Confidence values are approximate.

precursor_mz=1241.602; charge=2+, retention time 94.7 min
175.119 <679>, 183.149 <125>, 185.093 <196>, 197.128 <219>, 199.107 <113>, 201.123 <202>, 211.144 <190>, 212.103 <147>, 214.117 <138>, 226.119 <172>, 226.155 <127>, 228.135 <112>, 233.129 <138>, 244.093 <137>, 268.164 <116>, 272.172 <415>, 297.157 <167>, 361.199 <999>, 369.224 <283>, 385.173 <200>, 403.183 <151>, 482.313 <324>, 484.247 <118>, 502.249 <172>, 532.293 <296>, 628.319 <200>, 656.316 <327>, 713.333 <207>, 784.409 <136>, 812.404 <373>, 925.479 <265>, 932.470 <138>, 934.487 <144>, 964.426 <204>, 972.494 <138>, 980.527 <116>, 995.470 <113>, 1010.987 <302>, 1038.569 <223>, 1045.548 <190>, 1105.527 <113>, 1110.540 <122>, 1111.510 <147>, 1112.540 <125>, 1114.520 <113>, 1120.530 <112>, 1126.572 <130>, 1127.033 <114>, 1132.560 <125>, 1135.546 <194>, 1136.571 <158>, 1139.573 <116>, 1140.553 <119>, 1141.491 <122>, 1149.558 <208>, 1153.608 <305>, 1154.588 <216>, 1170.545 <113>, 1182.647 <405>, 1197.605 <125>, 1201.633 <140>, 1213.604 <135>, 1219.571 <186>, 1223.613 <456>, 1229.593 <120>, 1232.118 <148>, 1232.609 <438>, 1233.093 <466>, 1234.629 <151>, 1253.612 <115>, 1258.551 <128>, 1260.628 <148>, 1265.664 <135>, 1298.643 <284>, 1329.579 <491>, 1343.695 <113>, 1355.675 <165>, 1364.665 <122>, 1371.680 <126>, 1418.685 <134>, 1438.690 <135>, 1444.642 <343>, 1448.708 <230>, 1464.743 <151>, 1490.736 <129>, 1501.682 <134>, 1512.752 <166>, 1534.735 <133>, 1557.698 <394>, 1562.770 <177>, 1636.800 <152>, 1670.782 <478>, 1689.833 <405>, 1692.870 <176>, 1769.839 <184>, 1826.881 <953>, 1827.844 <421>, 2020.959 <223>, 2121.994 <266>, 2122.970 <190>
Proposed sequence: NVTFH(+57.02)GVLLDAFFNESSADWR (confidence 90%)
Elemental formula: C113H160N30O34
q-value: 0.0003
Protein match: Fatty acid synthase (FASN, P49327)
Protein positions: 1788-1808
Species: Homo sapiens
Observed mass: 2481.189 Da
Assignments: 175.119 is y1 | 361.199 is y2 | 964.426 is y8 | 1258.551 is y10 | 1329.579 is y11 | 1444.642 is y12 | 1557.698 is y13 | 1670.782 is y14 | 1769.839 is y15 | 1826.881 is y16 | 2020.959 is y17 | 1010.987 is y17^2+ | 214.117 is b2 | 656.316 is b5 | 713.333 is b6 | 812.404 is b7 | 925.479 is b8 | 1038.569 is b9 | 1153.608 is b10 | 1371.680 is b12 | 2121.994 is b19 | 297.157 is b3-18 | 1136.571 is b10-17 | 995.470 is b18-17^2+ | 628.319 is a5 | 784.409 is a7 | 1232.609 is precursor-18^2+ | 1233.093 is precursor-17^2+ | 201.123 is internal VT | 244.093 is internal NE

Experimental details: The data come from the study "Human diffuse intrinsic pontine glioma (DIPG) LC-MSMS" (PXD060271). This one is from Homo sapiens. Protease: trypsin. The spectra come from Q Exactive HF, and fragmentation was by HCD.